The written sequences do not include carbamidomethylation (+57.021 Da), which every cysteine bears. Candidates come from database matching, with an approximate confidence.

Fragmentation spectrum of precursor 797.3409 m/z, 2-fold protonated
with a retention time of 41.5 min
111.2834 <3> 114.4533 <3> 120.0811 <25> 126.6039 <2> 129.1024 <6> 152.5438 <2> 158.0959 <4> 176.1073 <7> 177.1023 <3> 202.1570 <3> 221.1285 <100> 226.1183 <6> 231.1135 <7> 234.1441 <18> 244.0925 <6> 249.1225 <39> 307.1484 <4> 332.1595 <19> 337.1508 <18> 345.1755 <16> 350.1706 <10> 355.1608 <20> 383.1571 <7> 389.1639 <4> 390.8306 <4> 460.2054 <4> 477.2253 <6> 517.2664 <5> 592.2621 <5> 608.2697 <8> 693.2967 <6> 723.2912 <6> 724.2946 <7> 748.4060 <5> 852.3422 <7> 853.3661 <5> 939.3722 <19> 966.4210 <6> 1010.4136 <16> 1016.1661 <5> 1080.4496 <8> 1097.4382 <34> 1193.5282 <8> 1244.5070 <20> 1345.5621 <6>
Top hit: TFTFSASEDNMESK
Certainty: 98%
Modifications: none; Calculated monoisotopic mass: 1592.6665 Da; Precursor mass error: +0.5 ppm; Source protein: S-methylmethionine--homocysteine S-methyltransferase BHMT2 (BHMT2, Q9H2M3); Measured neutral mass: 1592.667 Da; Residues whose order the peaks leave open: T1-F2, N10-E12, S13-K14
Ions assigned: 120.0811 immonium F, 129.1024 y1-18, 221.1285 a2, 231.1135 b2-18, 234.1441 y2, 249.1225 b2, 332.1595 b3-18, 345.1755 y3-18, 350.1706 b3, 608.2697 y5, 723.2912 y6, 852.3422 y7, 853.3661 b8-18, 939.3722 y8, 1010.4136 y9, 1097.4382 y10, 1244.5070 y11, 1345.5621 y12

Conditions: Sample source (organism): Homo sapiens. Fragmentation | HCD.